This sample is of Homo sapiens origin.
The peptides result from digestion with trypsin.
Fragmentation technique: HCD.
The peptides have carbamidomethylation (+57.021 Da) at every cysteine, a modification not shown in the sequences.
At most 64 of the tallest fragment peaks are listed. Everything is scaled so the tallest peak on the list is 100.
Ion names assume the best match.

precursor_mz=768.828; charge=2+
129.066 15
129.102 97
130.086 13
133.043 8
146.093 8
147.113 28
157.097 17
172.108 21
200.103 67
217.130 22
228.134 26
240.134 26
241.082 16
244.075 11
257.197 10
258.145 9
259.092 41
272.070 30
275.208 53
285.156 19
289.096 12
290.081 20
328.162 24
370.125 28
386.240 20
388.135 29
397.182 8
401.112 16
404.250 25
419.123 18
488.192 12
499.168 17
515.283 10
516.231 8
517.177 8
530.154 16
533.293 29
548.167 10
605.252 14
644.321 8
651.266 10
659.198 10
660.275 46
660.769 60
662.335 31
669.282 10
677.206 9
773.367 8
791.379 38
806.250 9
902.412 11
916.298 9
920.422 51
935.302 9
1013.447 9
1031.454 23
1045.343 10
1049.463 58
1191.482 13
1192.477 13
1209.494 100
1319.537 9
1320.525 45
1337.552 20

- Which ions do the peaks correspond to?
  y1-H2O (129.10); y1-NH3 (130.09); imm. C(cam) (133.04); y1 (147.11); a2 (172.11); b2 (200.10); internal-VQ (228.13); internal-EK-H2O (240.13); internal-EE-H2O (241.08); y2-H2O (257.20); internal-EK (258.15); internal-EE (259.09); internal-CE-H2O (272.07); y2 (275.21); internal-QC (289.10); internal-CE (290.08); b3 (328.16); internal-EEE-H2O (370.13); y3-H2O (386.24); internal-EEE (388.14); internal-CEE-H2O (401.11); y3 (404.25); internal-CEE (419.12); b4 (488.19); y4-H2O (515.28); y8-H2O 2+ (516.23); internal-EEEE (517.18); y4 (533.29); internal-CEEE (548.17); y9 2+ (605.25); y5-H2O (644.32); y10-H2O 2+ (660.28); y10-NH3 2+ (660.77); y5 (662.34); y10 2+ (669.28); y6-H2O (773.37); y6 (791.38); y7-H2O (902.41); y7 (920.42); y8-H2O (1031.45); y8 (1049.46); y9-H2O (1191.48); y9-NH3 (1192.48); y9 (1209.49); y10-H2O (1319.54); y10-NH3 (1320.53); y10 (1337.55)

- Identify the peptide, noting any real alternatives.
  1) [Carbamyl]-GVQCEEEEEEKK, probability 99%

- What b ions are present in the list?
  b2, b3 and b4.

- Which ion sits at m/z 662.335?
  The signal at m/z 662.335 corresponds to y5, namely the last 5 residues (EEEKK), charge 1+.